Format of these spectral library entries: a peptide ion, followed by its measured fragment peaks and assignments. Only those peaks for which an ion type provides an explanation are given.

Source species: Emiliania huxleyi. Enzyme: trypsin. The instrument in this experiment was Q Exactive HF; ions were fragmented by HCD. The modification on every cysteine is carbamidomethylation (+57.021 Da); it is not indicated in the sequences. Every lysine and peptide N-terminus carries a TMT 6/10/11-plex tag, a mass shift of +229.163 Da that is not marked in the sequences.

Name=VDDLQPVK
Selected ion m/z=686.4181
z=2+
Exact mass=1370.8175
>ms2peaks
> 230.170,100.0% "intact tag"
> 301.244,11.3% "a1"
> 329.239,10.4% "b1"
> 376.276,44.7% "y1"
> 444.266,17.8% "b2"
> 475.344,12.3% "y2"
> 559.293,41.5% "b3"
> 572.397,31.1% "y3"
> 672.377,8.7% "b4"
> 683.428,3.8% "y4-NH3"
> 772.440,4.1% "a5"
> 800.436,11.6% "b5"
> 813.539,3.4% "y5"
$$$$
ID confidence: 99%

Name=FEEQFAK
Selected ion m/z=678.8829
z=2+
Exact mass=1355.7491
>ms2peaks
> 120.081,6.2% "imm(F)"
> 230.170,100.0% "intact tag"
> 349.244,11.9% "a1"
> 376.276,25.8% "y1"
> 377.239,14.1% "b1"
> 447.313,15.6% "y2"
> 478.287,7.0% "a2"
> 506.282,18.2% "b2"
> 594.382,11.8% "y3"
> 607.329,5.1% "a3"
> 635.324,15.9% "b3"
> 705.412,2.9% "y4-NH3"
> 722.441,3.3% "y4"
> 735.388,3.5% "a4"
> 763.383,9.6% "b4"
> 851.485,2.6% "y5"
> 882.455,4.2% "a5"
> 910.452,6.7% "b5"
> 980.527,3.1% "y6"
> 981.485,3.6% "b6"
$$$$
ID confidence: 99%